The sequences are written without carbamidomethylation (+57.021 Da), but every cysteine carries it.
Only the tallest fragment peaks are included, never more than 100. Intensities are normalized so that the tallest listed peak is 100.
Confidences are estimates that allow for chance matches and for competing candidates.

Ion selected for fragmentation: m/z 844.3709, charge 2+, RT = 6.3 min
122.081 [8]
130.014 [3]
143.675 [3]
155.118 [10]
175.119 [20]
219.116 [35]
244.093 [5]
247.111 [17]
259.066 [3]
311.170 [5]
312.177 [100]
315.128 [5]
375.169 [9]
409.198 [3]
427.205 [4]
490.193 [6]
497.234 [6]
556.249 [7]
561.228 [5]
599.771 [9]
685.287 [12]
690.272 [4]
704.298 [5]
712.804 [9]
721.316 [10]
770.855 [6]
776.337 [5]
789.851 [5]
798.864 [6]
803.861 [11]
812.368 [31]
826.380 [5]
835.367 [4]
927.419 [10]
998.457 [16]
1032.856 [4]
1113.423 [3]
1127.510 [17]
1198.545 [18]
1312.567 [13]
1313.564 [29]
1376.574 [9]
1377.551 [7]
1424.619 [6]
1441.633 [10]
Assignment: M(+15.99)VQDAEANKEEDHR
Conf.: 0.99
Mods: oxidation on M1; Chemical formula: C66H106N22O28S; Monoisotopic mass: 1686.7268 Da; Error: +0.3 ppm; Share of listed intensity explained: 85%; Measured neutral mass: 1686.727 Da; Order not fixed by the main ion series: N8-K9
Peak identities:
y(1)	175.119
y(2)	312.177
y(3)	427.205
y(4)	556.249
y(5)	685.287
y(7)	927.419
y(8)	998.457
y(9)	1127.510
y(10)	1198.545
y(10)++	599.771
y(11)	1313.564
y(12)	1441.633
y(12)++	721.316
y(13)++	770.855
b(2)	247.111
b(3)	375.169
b(4)	490.193
b(5)	561.228
b(6)	690.272
b(12)	1376.574
y(3)-H2O	409.198
y(12)-NH3	1424.619
y(12)-NH3++	712.804
b(3)-CH4SO	311.170
b(5)-CH4SO	497.234
b(12)-CH4SO	1312.567
a(2)	219.116
precursor-CH4SO++	812.368
precursor-H2O++	835.367
internal QD	244.093
internal QDA	315.128

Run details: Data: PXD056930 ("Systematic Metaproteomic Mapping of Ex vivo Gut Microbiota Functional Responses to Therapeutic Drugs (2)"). The sample: organism: human gut metagenome; material: feces (ex vivo cultured gut microbiota). Proteolytic enzyme: trypsin. The measurements used Orbitrap Exploris 480 as the mass spectrometer and HCD for fragmentation.